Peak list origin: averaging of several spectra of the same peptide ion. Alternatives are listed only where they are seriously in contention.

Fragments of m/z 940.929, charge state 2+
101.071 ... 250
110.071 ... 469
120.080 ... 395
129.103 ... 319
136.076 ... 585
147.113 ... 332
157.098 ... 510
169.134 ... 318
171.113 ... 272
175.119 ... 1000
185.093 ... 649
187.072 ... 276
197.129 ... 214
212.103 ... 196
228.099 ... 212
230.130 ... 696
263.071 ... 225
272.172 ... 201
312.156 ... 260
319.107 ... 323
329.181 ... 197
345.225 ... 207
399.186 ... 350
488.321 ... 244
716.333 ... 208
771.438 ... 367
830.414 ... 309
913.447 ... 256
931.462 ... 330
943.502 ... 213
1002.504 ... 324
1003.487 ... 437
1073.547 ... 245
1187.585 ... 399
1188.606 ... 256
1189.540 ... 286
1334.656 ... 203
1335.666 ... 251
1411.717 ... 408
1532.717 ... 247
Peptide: SPVDM(ox)FN(deam)AAC(cam)GPESLIR 99%
Modified residues: oxidation on M5, deamidation on N7 and carbamidomethylation on C10
Explained intensity: 37%
Bond coverage: 8 of 16
From protein: Inner membrane protein YagU (yagU, P0AAA1)
Species: Escherichia coli
Stretches of unproven order: S1-P2, V3-D4, M5-N7, G11-E13, S14-I16
Marked peaks:
120.080  F immonium
157.098  a2
175.119  y1
185.093  b2
312.156  internal-PVD
399.186  b4
488.321  y4
771.438  y7
913.447  y8-18
931.462  y8
1002.504  y9
1073.547  y10

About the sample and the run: Biological source: Escherichia coli. The experiment used HCD for fragmentation.